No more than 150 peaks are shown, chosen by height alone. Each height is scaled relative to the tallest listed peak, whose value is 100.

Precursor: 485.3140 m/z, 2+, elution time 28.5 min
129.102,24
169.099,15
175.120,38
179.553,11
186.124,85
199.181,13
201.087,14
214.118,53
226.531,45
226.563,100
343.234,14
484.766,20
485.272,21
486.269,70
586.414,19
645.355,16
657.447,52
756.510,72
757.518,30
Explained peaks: y1 = 175.120, a2 = 186.124, b2 = 214.118, y5 = 586.414, y6 = 657.447, y7 = 756.510, y7 13C = 757.518
Putative IDs:
1. NVVAAVLKR (99%)
Modified residues: none; Molecular formula: C43H80N14O11; Calculated monoisotopic mass: 968.6131 Da; Explained intensity: 49%; Cleavages seen: 4 of 8; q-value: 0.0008; Neutral mass: 968.613 Da; Order not shown by the fragments: N1-V2, A5-K8

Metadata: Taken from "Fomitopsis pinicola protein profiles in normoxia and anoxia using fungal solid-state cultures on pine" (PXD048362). Sample from Fomitopsis pinicola. Protein cleavage by trypsin. Instrument used: Orbitrap Exploris 480.